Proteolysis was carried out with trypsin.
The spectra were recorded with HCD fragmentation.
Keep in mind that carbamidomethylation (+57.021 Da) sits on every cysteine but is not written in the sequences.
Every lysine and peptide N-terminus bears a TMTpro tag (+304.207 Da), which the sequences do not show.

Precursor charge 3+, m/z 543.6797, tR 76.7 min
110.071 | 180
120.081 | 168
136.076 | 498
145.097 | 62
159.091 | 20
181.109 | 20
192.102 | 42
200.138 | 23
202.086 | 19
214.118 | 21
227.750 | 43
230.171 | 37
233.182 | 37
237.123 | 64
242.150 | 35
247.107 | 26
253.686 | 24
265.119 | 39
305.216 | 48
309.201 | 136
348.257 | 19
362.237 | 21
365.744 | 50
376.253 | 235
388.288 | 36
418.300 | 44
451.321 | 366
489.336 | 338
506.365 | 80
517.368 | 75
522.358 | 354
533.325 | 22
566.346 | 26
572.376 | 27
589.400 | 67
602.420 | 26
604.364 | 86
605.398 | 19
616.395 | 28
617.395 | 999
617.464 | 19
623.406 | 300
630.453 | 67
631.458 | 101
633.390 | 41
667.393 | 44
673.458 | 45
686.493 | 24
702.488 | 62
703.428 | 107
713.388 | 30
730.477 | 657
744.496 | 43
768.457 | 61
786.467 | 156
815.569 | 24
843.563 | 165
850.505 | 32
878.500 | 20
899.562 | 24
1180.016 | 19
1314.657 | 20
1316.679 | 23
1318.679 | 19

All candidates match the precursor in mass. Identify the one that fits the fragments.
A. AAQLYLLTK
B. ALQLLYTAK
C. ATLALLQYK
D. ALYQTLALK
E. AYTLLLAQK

The answer is ALQLLYTAK, option B.

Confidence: 0.99
Peaks accounted for: 617.395 is b3; 730.477 is b4; 136.076 is imm Y; 451.321 is y1; 522.358 is y2; 489.336 is b2; 623.406 is y3; 376.253 is b1; 843.563 is b5; 786.467 is y4; 589.400 is a3; 237.123 is internal-YT-CO; 702.488 is a4; 768.457 is y4-H2O; 305.216 is tag ion; 265.119 is internal-YT; 242.150 is internal-LQ; 247.107 is internal-YT-H2O; 899.562 is y5; 815.569 is a5; 348.257 is a1; 605.398 is y3-H2O